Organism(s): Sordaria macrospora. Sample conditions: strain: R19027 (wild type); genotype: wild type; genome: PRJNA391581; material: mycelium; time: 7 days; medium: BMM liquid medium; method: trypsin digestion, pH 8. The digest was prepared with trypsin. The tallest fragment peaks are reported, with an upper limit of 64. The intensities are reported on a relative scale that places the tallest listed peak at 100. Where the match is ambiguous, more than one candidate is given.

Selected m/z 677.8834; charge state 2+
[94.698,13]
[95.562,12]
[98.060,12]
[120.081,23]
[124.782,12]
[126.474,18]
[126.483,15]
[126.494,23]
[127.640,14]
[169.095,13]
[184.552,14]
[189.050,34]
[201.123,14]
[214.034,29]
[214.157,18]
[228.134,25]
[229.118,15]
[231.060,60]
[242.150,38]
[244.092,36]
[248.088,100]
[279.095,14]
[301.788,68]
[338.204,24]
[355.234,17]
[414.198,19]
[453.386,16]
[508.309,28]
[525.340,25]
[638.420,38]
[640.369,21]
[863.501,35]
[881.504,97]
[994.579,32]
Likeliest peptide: QILLGIQDLLND
P(correct): 99%
Modifications: none; Precursor mass error: +1.4 ppm; Bonds covered: 7 of 11; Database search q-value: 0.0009; Taxon: Sordaria macrospora; Observed mass: 1353.752 Da; Termini: one end was not made by the enzyme
Labelled peaks:
201.123: internal DL-CO
214.157: a2
228.134: internal LN
229.118: internal DL
231.060: y2-NH3
242.150: b2
244.092: internal QD
248.088: y2
338.204: b3-NH3
355.234: b3
414.198: internal GIQD
508.309: b5-NH3
525.340: b5
638.420: b6
863.501: b8-H2O
881.504: b8
994.579: b9